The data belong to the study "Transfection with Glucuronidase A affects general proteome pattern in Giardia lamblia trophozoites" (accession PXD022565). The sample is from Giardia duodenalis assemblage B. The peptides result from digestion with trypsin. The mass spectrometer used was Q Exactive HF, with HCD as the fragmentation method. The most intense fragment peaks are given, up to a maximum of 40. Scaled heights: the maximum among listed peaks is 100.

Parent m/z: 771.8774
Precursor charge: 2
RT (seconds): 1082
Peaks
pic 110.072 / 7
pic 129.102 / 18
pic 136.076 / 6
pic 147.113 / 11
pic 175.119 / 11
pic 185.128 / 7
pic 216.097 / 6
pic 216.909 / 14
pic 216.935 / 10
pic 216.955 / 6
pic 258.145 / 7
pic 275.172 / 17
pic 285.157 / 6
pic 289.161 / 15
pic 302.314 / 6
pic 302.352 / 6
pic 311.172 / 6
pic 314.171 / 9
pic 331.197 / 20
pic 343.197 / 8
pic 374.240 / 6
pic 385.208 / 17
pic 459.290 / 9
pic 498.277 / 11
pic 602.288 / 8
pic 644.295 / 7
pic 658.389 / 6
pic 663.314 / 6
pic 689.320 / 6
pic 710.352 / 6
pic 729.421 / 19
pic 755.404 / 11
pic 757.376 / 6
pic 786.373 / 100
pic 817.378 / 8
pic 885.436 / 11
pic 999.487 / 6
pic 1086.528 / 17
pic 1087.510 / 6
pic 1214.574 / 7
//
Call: ISQQSNVPSPTDNR
Conf.: very strong
PTMs: none; Elemental formula: C62H103N21O25; Matched intensity: 40%; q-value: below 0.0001; Measured neutral mass: 1541.740 Da
Interpreted peaks:
175.119 → y1
216.097 → internal-SQ
289.161 → y2
311.172 → b3-H2O
602.288 → y5
663.314 → y12-NH3²⁺
689.320 → y6
757.376 → b7
786.373 → y7
885.436 → y8
999.487 → y9
1214.574 → y11